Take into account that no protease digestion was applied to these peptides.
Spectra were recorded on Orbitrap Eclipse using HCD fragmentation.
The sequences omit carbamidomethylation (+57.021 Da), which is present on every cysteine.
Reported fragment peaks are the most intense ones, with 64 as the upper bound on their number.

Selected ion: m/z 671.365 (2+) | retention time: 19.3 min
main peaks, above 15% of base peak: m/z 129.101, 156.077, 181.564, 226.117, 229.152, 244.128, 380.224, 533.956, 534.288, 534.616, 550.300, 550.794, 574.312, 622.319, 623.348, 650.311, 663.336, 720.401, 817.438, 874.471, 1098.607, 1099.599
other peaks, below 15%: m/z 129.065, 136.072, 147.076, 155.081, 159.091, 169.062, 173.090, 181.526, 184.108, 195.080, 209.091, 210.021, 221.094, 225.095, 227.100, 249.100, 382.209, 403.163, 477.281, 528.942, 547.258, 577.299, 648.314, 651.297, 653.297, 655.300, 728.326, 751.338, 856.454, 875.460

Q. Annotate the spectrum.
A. 129.07: y1-H2O | 147.08: y1 | 226.12: b2-NH3 | 227.10: y2-NH3 | 244.13: y2 | 380.22: internal PPGK | 477.28: internal PPPGK | 550.30: y11²⁺ | 622.32: b6 | 623.35: y6 | 720.40: y7 | 874.47: y9 | 1098.61: b11 | 1099.60: y11

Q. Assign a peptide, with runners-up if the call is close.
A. NKPQGPPPPGKPQ (high, 99%)

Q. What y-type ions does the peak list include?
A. y1, y2, y6, y7, y9 and y11.